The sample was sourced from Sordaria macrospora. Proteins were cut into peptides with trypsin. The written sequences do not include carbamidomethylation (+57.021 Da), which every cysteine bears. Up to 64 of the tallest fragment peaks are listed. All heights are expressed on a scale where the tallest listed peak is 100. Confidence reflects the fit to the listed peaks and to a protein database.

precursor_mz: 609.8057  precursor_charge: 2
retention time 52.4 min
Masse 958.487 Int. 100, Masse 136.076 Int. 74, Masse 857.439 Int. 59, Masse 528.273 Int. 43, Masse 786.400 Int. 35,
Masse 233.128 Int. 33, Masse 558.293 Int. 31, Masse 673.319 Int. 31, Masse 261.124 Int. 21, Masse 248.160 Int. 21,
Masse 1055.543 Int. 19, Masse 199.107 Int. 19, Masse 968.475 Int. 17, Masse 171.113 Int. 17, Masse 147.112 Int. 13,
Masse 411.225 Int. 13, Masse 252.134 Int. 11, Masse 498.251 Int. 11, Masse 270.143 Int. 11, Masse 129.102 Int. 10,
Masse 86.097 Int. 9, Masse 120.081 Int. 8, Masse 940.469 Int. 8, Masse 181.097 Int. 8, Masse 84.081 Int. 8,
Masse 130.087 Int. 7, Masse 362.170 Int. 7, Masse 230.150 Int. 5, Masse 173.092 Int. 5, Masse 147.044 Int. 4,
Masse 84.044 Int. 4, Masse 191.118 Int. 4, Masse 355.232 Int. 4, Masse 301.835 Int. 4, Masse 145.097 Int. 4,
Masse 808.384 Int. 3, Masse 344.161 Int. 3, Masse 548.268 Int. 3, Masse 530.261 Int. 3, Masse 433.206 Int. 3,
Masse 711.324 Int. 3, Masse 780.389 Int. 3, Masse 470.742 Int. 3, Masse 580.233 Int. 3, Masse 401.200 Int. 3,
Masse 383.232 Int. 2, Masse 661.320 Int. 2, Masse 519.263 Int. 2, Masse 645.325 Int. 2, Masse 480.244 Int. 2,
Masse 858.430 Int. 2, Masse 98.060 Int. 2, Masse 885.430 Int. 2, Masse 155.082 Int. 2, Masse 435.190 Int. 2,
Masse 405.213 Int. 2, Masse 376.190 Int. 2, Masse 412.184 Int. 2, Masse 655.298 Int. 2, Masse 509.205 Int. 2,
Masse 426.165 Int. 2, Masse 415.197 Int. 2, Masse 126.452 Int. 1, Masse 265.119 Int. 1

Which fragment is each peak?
{"147.112": "y1 +K", "248.160": "y2 +T", "411.225": "y3 +Y", "558.293": "y4 +F", "673.319": "y5 +D", "786.400": "y6 +I", "857.439": "y7 +A", "958.487": "y8 +T", "1055.543": "y9 +P", "528.273": "y9++", "261.124": "b2 +YP", "362.170": "b3 +T", "433.206": "b4 +A", "661.320": "b6 +ID", "808.384": "b7 +F", "129.102": "y1-H2O", "130.087": "y1-NH3", "230.150": "y2-H2O", "940.469": "y8-H2O", "470.742": "y8-H2O++", "519.263": "y9-H2O++", "344.161": "b3-H2O", "415.197": "b4-H2O", "233.128": "a2", "405.213": "a4", "780.389": "a7", "145.097": "int. TA-CO", "155.082": "int. TA-H2O", "171.113": "int. PT-CO", "173.092": "int. TA", "181.097": "int. PT-H2O", "199.107": "int. PT", "252.134": "int. PTA-H2O", "265.119": "int. YT", "270.143": "int. PTA", "383.232": "int. PTAI", "401.200": "int. TAID", "412.184": "int. FYT", "426.165": "int. DFY", "645.325": "int. PTAIDF", "84.081": "Imm-K-NH3", "86.097": "Imm-L/I", "120.081": "Imm-F", "136.076": "Imm-Y"}

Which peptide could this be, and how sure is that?
YPTAIDFYTK
Conf.: 99%

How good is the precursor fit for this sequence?
The error is 0.0 ppm relative to the theoretical m/z of 609.8057.

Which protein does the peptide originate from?
SGTA homodimerisation domain-containing protein (SMACR_03770, A0A8S8ZHQ7), residues 167 to 176.